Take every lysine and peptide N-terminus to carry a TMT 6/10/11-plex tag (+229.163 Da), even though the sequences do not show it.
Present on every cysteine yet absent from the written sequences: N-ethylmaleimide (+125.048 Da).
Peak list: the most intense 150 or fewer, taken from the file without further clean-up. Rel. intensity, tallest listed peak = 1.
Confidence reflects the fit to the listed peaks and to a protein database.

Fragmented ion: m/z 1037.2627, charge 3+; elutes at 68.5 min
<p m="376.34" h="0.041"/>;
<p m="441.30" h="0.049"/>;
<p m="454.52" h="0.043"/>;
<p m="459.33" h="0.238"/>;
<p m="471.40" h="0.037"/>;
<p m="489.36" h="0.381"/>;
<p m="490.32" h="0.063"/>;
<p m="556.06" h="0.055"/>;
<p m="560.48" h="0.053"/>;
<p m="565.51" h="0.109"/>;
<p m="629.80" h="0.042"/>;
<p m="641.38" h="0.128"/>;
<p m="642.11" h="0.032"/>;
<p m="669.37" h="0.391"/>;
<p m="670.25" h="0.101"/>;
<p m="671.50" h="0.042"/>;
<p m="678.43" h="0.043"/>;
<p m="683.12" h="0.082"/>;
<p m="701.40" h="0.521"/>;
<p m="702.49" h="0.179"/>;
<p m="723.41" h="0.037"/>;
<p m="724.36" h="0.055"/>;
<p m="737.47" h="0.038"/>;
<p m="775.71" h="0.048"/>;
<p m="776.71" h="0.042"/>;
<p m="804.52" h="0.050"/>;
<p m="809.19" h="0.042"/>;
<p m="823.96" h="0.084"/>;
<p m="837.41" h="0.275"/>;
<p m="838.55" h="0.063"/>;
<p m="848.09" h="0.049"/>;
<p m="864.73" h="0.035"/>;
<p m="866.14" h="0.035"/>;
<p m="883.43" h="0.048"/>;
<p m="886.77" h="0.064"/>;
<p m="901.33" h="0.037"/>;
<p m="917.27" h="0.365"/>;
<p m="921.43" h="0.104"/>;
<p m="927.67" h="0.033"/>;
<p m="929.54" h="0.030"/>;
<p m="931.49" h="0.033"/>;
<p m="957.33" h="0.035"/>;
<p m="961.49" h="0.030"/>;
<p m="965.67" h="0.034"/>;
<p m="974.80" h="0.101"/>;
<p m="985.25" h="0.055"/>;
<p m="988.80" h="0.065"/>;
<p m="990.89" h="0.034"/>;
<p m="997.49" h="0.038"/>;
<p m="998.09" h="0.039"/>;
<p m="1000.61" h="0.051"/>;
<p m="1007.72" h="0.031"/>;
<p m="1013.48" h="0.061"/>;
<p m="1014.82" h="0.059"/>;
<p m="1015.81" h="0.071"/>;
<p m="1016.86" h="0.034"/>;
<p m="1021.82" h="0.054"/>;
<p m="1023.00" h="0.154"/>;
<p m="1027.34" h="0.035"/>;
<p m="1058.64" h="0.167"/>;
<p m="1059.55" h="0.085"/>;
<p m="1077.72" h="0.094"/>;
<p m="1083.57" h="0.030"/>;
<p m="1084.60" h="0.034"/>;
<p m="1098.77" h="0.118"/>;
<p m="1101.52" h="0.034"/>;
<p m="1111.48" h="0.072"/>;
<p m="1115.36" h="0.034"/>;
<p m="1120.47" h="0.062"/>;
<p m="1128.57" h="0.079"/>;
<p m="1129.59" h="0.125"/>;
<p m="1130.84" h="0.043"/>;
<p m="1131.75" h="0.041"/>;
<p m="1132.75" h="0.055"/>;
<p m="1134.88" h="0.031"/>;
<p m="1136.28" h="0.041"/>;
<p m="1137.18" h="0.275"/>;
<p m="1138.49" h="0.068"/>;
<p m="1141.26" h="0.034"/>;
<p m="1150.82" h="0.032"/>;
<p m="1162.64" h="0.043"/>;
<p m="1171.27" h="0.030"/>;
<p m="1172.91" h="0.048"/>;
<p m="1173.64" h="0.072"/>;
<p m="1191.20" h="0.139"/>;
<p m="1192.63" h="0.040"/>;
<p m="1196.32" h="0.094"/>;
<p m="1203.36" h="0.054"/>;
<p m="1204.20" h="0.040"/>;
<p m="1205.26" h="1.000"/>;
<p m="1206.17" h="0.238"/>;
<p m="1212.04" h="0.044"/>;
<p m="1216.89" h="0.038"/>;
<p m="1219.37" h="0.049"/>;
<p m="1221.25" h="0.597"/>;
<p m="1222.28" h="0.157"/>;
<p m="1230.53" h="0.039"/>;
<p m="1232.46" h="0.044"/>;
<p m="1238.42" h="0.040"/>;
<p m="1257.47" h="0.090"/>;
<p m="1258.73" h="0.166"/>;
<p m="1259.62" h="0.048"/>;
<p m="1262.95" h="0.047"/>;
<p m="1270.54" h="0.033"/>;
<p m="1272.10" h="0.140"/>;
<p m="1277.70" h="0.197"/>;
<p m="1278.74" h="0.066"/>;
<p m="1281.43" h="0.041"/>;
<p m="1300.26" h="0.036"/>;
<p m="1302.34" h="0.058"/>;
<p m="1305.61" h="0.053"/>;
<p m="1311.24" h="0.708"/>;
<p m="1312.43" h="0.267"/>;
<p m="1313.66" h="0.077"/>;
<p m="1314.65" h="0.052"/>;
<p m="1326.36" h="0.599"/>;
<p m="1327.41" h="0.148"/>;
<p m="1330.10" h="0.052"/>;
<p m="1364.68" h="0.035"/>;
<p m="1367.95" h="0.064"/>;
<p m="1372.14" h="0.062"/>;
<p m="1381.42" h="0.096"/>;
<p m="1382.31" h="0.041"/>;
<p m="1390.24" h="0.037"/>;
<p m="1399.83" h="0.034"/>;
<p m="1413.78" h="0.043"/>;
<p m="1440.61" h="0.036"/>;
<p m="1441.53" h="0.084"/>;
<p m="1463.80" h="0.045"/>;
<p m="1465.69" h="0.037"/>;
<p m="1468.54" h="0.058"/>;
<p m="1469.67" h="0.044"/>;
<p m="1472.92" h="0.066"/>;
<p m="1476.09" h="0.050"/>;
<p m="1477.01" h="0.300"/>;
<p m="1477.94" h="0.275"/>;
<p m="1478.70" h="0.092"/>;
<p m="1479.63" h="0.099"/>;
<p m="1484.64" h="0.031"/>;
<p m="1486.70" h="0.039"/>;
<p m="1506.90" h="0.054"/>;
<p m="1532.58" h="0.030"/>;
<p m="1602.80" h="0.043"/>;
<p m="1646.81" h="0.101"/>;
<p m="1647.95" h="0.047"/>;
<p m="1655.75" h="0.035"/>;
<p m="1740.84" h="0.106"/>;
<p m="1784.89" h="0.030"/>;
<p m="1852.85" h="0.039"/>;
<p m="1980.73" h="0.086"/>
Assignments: 376.34 y1, 459.33 b2, 489.36 y2, 490.32 y2 13C, 565.51 y6²⁺, 641.38 a4, 669.37 b4, 670.25 b4 13C, 683.12 b11²⁺, 701.40 y4, 702.49 y4 13C, 823.96 y11²⁺, 837.41 b6, 838.55 b6 13C, 917.27 y13²⁺, 974.80 y14²⁺, 1058.64 y5, 1059.55 y5 13C, 1129.59 y6, 1137.18 y17²⁺, 1162.64 b9, 1196.32 b19-H2O²⁺, 1205.26 b19²⁺, 1221.25 y19²⁺, 1258.73 y7, 1277.70 b10 or y20²⁺, 1311.24 b21²⁺, 1326.36 y21²⁺, 1364.68 b11, 1381.42 y22-H2O²⁺, 1390.24 y22²⁺, 1463.80 b12, 1472.92 y9, 1646.81 y11, 1647.95 y11 13C
First choice: TQPIPAPVEDSVSSTIEAKPDLK
Probability: 99%
Runners-up: none
PTMs: only the fixed ones
Elemental formula: C130[13C]12H236N29[15N]3O44
Calculated mass: 3108.7527 Da
Error: +4.4 ppm
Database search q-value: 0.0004
Precursor neutral mass: 3108.766 Da
Stretches of unproven order: P3-I4, P5-A6, P7-E9, T15-I16, P20-D21

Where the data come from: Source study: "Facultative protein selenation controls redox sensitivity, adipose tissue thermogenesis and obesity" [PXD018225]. The sample derives from Mus musculus. enzyme=trypsin. For these measurements the instrument was LTQ Orbitrap Velos and fragmentation was done by CID. Fragment masses are of low resolution, good to about 0.5 m/z.